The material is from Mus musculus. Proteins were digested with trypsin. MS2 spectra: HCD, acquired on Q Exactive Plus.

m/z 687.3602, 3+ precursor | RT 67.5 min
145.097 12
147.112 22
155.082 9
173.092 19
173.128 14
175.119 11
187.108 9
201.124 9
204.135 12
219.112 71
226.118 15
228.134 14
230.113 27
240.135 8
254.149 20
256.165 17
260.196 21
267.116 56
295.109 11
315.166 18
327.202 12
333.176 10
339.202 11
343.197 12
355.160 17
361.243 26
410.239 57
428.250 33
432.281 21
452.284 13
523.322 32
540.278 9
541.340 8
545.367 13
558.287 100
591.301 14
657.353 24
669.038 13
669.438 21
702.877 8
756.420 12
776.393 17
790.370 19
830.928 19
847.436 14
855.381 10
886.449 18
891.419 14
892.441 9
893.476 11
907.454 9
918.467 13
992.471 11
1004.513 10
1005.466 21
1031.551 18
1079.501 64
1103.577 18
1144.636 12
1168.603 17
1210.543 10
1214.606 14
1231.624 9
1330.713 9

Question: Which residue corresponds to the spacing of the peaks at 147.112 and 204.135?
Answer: Observed 57.023, residue mass 57.021, matched to glycine (G).

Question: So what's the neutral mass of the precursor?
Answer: Computed: 2059.059 Da. Method: (m/z − 1.00728) × 3.

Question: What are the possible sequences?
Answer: ATVQGAQHVFQHVVPQEGK [0.99]

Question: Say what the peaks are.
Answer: 147.112 -> y1, 204.135 -> y2, 333.176 -> y3, 558.287 -> y5, 657.353 -> y6, 756.420 -> y7, 893.476 -> y8, 1168.603 -> y10, 702.877 -> y12++, 830.928 -> y15++, 173.092 -> b2, 187.108 -> y2-NH3, 315.166 -> y3-H2O, 540.278 -> y5-H2O, 1004.513 -> y9-NH3, 886.449 -> y16-NH3++, 155.082 -> b2-H2O, 254.149 -> b3-H2O, 145.097 -> a2, 355.160 -> internal-PQE

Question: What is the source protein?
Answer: Bleomycin hydrolase (Blmh, Q8R016), residues 44 to 62.